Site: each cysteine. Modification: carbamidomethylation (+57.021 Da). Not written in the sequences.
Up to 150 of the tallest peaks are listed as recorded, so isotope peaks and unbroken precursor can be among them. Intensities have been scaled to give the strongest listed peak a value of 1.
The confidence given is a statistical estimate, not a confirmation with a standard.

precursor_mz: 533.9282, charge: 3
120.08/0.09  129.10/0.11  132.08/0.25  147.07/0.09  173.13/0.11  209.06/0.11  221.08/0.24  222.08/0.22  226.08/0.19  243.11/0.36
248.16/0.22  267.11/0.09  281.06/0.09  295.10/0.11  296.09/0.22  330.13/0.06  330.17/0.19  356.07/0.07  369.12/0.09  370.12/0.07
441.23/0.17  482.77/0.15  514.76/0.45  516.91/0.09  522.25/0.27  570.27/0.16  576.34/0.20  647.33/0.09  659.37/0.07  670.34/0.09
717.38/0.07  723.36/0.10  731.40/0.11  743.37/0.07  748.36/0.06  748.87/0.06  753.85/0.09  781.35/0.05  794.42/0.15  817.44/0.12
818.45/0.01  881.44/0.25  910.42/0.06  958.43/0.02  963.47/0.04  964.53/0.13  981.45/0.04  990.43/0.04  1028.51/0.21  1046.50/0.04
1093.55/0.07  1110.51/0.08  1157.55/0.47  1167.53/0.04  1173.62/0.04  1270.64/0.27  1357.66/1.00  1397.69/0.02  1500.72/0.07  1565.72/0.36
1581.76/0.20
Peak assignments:
y2 +TK: 248.16
y5 +KAE: 576.34
y6 +M(ox): 723.36
y7 +A: 794.42
y8 +S: 881.44
y8++: 441.23
y9 +F: 1028.51
y9++: 514.76
y10 +E: 1157.55
y11 +L: 1270.64
y12 +S: 1357.66
y13++ +Q: 743.37
b2 +NQ: 243.11
y1-H2O: 129.10
y6-CH4SO: 659.37
y8-CH4SO: 817.44
y10-H2O++: 570.27
y12-H2O++: 670.34
b2-NH3: 226.08
internal SLE: 330.17
immonium F: 120.08
y8-CH4SO iso1: 818.45
Best hit: NQSLEFSAM(ox)KAETK 99%
Modifications: oxidation on M9
Calculated mass: 1598.7610 Da
Error: +1.1 ppm
Intensity explained: 55%
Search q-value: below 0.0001
Protein match: A-kinase anchoring protein 4 (AKAP4, A0A286ZWH7)
Location: 468-481
Taxon: Sus scrofa
Observed mass: 1598.763 Da
Order not shown by the fragments: K10-E12, T13-K14

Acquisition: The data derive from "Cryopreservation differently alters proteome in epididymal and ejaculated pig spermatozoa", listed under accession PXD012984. Sample origin: Sus scrofa domesticus. The sample: material: spermatozoa. For digestion, trypsin was used. Acquisition was done on TripleTOF 5600.